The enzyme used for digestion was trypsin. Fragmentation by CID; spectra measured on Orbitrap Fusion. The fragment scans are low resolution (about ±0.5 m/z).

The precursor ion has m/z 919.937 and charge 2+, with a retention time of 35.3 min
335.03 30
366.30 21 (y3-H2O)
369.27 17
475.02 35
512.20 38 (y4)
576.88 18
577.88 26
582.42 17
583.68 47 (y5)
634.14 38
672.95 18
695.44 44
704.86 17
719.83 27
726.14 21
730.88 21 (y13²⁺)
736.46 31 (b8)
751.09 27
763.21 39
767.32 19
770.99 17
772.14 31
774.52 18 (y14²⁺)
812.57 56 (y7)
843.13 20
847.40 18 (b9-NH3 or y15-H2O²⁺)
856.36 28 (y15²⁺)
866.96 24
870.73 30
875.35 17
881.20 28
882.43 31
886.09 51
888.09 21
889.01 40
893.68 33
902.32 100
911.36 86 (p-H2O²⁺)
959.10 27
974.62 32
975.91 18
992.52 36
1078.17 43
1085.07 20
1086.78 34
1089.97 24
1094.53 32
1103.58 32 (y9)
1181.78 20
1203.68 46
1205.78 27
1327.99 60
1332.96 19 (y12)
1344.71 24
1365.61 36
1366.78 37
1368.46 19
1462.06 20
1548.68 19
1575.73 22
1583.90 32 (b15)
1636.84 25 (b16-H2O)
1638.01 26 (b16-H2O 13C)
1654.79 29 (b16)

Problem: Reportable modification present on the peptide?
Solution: Yes, this peptide has a heavy SILAC label on R17.

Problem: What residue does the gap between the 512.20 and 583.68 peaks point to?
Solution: Measured gap 71.48 versus residue mass 71.04: a match to alanine (A).

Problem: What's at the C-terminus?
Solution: Arginine, i.e. R.

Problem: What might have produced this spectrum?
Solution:
- AGYSQGATQYTQAQQAR(+10.01) | almost certain, 99%

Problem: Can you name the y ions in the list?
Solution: y4, y5, y7, y9, y12, y13, y14 and y15.

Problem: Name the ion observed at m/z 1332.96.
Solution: At m/z 1332.96 the ion is y12, which denotes the last 12 residues (GATQYTQAQQAR), charge 1+.

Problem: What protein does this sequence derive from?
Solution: Zinc finger RNA-binding protein (Zfr, O88532), residues 192 to 208.

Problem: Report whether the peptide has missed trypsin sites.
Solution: It has none.